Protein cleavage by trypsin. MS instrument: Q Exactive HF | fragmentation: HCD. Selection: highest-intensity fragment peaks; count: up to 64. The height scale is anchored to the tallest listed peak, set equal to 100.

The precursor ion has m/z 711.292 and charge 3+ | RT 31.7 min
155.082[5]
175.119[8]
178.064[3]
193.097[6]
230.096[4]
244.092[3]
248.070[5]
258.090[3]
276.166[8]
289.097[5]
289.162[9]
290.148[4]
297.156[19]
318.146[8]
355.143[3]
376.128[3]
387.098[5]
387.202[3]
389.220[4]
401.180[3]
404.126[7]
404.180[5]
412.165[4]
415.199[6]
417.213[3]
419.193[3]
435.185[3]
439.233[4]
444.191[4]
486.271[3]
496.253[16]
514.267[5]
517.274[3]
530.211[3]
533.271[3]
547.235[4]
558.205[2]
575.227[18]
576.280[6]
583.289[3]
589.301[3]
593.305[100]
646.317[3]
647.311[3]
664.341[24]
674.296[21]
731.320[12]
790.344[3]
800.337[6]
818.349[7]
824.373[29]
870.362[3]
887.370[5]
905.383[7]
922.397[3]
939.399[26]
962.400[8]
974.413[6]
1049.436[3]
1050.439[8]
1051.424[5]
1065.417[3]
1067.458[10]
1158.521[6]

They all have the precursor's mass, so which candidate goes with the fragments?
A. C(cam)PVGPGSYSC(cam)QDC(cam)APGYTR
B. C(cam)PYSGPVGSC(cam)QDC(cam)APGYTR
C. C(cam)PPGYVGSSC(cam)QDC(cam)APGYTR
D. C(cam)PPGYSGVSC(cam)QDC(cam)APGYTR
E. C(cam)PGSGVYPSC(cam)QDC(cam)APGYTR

It is C, C(cam)PPGYVGSSC(cam)QDC(cam)APGYTR. Matched b and y ion counts: 14 for A, 14 for B, 19 for C, 17 for D and 14 for E.

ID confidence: 0.99
Assignments: 155.082 -> int. PG; 175.119 -> y1; 230.096 -> a2; 244.092 -> int. QD; 248.070 -> int. SC(cam); 258.090 -> b2; 276.166 -> y2; 289.097 -> int. C(cam)Q; 297.156 -> y5^2+; 318.146 -> int. PGY; 355.143 -> b3; 376.128 -> int. SC(cam)Q; 404.126 -> int. C(cam)QD; 404.180 -> y7-NH3^2+; 412.165 -> b4; 415.199 -> int. PPGY; 417.213 -> int. PGYV; 419.193 -> int. PGYT; 439.233 -> y3; 496.253 -> y4; 514.267 -> int. PPGYV; 547.235 -> a5; 575.227 -> b5; 576.280 -> y5-NH3; 593.305 -> y5; 647.311 -> y6-NH3; 664.341 -> y6; 674.296 -> b6; 731.320 -> b7; 800.337 -> b8-H2O; 818.349 -> b8; 824.373 -> y7; 887.370 -> b9-H2O; 905.383 -> b9; 939.399 -> y8; 1050.439 -> y9-NH3; 1065.417 -> b10; 1067.458 -> y9